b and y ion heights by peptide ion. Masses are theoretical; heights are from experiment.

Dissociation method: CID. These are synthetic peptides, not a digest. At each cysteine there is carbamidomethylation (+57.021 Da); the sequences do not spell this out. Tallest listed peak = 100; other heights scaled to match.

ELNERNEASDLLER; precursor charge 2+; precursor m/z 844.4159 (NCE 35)
304.162 (2%) [y2]
357.177 (2%) [b3]
402.217 (3%) [y7++]
417.246 (4%) [y3]
466.738 (2%) [y8++]
478.725 (2%) [b8++]
523.759 (1%) [y9++]
530.330 (99%) [y4]
579.755 (3%) [b10++]
601.810 (33%) [y10++]
636.297 (3%) [b11++]
642.321 (7%) [b5]
645.357 (5%) [y5]
666.331 (9%) [y11++]
692.839 (1%) [b12++]
723.353 (7%) [y12++]
732.389 (12%) [y6]
756.363 (8%) [b6]
757.360 (4%) [b13++]
779.895 (42%) [y13++]
803.426 (31%) [y7]
885.406 (21%) [b7]
932.468 (8%) [y8]
956.443 (5%) [b8]
1043.475 (4%) [b9]
1046.511 (20%) [y9]
1158.502 (100%) [b10]
1202.612 (3%) [y10]
1271.586 (9%) [b11]
1331.655 (2%) [y11]
1384.670 (8%) [b12]
1513.713 (20%) [b13]

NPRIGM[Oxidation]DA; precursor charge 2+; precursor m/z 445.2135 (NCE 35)
205.082 (21%) [y2]
212.103 (4%) [b2]
343.176 (14%) [b6++]
352.117 (13%) [y3]
368.204 (37%) [b3]
388.192 (71%) [y7++]
400.690 (100%) [b7++]
409.139 (27%) [y4]
481.288 (31%) [b4]
522.223 (34%) [y5]
538.310 (13%) [b5]
678.324 (12%) [y6]
685.345 (27%) [b6]
775.377 (4%) [y7]
800.372 (3%) [b7]

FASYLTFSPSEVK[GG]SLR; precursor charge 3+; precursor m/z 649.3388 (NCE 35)
219.113 (6%) [b2]
288.203 (3%) [y2]
306.145 (2%) [b3]
358.724 (18%) [y5++]
375.235 (5%) [y3]
423.246 (5%) [y6++]
466.762 (5%) [y7++]
469.208 (12%) [b4]
515.288 (28%) [y8++]
558.804 (27%) [y9++]
582.292 (9%) [b5]
617.373 (11%) [y4]
632.338 (24%) [y10++]
683.340 (50%) [b6]
716.441 (3%) [y5]
739.404 (25%) [y12++]
786.391 (2%) [b13++]
820.936 (21%) [y13++]
830.408 (4%) [b7]
845.484 (3%) [y6]
864.452 (100%) [y14++]
886.449 (7%) [b15++]
899.970 (6%) [y15++]
917.440 (2%) [b8]
932.516 (1%) [y7]
1029.569 (5%) [y8]
1116.601 (4%) [y9]

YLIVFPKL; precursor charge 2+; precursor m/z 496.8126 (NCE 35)
260.197 (5%) [y2]
277.155 (61%) [b2]
357.250 (10%) [y3]
358.739 (5%) [y6++]
390.239 (26%) [b3]
415.281 (1%) [y7++]
431.265 (23%) [b7++]
489.307 (12%) [b4]
504.318 (24%) [y4]
603.386 (54%) [y5]
636.376 (7%) [b5]
716.471 (100%) [y6]
829.555 (2%) [y7]
861.523 (6%) [b7]

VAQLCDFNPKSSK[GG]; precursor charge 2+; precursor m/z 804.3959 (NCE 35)
261.156 (7%) [y1]
299.171 (13%) [b3]
348.188 (7%) [y2]
412.255 (8%) [b4]
435.220 (13%) [y3]
461.243 (2%) [y7++]
518.757 (1%) [y8++]
563.315 (7%) [y4]
572.286 (6%) [b5]
587.290 (4%) [b10++]
598.772 (2%) [y9++]
655.314 (8%) [y10++]
660.367 (100%) [y5]
674.322 (4%) [b12++]
687.313 (13%) [b6]
719.343 (23%) [y11++]
754.862 (12%) [y12++]
774.410 (33%) [y6]
834.381 (11%) [b7]
921.479 (23%) [y7]
948.424 (33%) [b8]
1036.506 (27%) [y8]
1045.477 (3%) [b9]
1173.572 (6%) [b10]
1196.536 (37%) [y9]
1260.604 (6%) [b11]
1309.620 (15%) [y10]
1347.636 (9%) [b12]

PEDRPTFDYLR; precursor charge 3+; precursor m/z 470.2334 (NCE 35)
175.119 (3%) [y1]
227.103 (4%) [b2]
249.619 (2%) [b4++]
288.203 (3%) [y2]
342.130 (2%) [b3]
348.669 (3%) [b6++]
357.184 (3%) [y5++]
407.708 (2%) [y6++]
422.203 (2%) [b7++]
451.266 (20%) [y3]
456.235 (7%) [y7++]
479.717 (8%) [b8++]
498.231 (2%) [b4]
534.285 (19%) [y8++]
561.249 (3%) [b9++]
566.293 (9%) [y4]
591.799 (85%) [y9++]
656.320 (100%) [y10++]
696.331 (2%) [b6]
713.362 (3%) [y5]
814.409 (1%) [y6]
911.462 (3%) [y7]

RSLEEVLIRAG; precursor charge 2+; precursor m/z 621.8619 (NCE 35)
244.140 (2%) [b2]
303.178 (3%) [y3]
357.224 (6%) [b3]
414.235 (4%) [b7++]
416.262 (6%) [y4]
470.777 (4%) [b8++]
486.267 (30%) [b4]
500.295 (2%) [y9++]
529.346 (15%) [y5]
543.811 (3%) [y10++]
548.827 (100%) [b9++]
584.346 (19%) [b10++]
615.310 (16%) [b5]
628.414 (28%) [y6]
714.378 (32%) [b6]
757.457 (46%) [y7]
827.462 (55%) [b7]
886.499 (9%) [y8]
940.546 (32%) [b8]
999.583 (17%) [y9]
1086.615 (31%) [y10]
1096.647 (2%) [b9]

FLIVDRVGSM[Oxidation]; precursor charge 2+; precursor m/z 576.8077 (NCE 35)
166.053 (2%) [y1]
253.085 (8%) [y2]
261.160 (54%) [b2]
310.107 (12%) [y3]
372.724 (1%) [b6++]
374.244 (31%) [b3]
409.175 (13%) [y4]
446.731 (29%) [y8++]
473.312 (15%) [b4]
494.285 (2%) [b9++]
503.273 (6%) [y9++]
565.276 (10%) [y5]
588.339 (3%) [b5]
680.303 (58%) [y6]
744.440 (18%) [b6]
779.372 (100%) [y7]
843.509 (38%) [b7]
892.456 (91%) [y8]
900.530 (16%) [b8]
987.562 (12%) [b9]
1005.540 (1%) [y9]

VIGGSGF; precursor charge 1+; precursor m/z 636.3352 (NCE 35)
213.160 (4%) [b2]
223.108 (8%) [y2]
270.181 (2%) [b3]
310.140 (8%) [y3]
327.203 (9%) [b4]
367.161 (10%) [y4]
414.235 (27%) [b5]
424.183 (100%) [y5]
471.256 (30%) [b6]
537.267 (10%) [y6]

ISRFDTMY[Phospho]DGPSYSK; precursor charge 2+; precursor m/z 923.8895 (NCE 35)
357.224 (9%) [b3]
377.174 (5%) [y7++]
397.208 (9%) [y3]
426.208 (3%) [b7++]
484.240 (3%) [y4]
498.689 (4%) [y8++]
504.293 (8%) [b4]
547.722 (3%) [b8++]
564.209 (1%) [y9++]
581.293 (10%) [y5]
605.236 (5%) [b9++]
614.733 (3%) [y10++]
619.320 (39%) [b5]
633.747 (6%) [b10++]
638.314 (100%) [y6]
672.247 (3%) [y11++]
682.273 (3%) [b11++]
720.367 (7%) [b6]
725.789 (9%) [b12++]
753.341 (12%) [y7]
807.321 (18%) [b13++]
823.831 (18%) [y13++]
850.837 (22%) [b14++]
851.408 (31%) [b7]
867.347 (23%) [y14++]
996.371 (14%) [y8]
1094.438 (11%) [b8]
1127.411 (5%) [y9]
1209.465 (93%) [b9]
1228.459 (35%) [y10]
1266.486 (11%) [b10]
1343.486 (7%) [y11]
1363.539 (2%) [b11]
1450.571 (5%) [b12]
1490.555 (7%) [y12]
1613.634 (3%) [b13]
1646.656 (2%) [y13]
1700.666 (4%) [b14]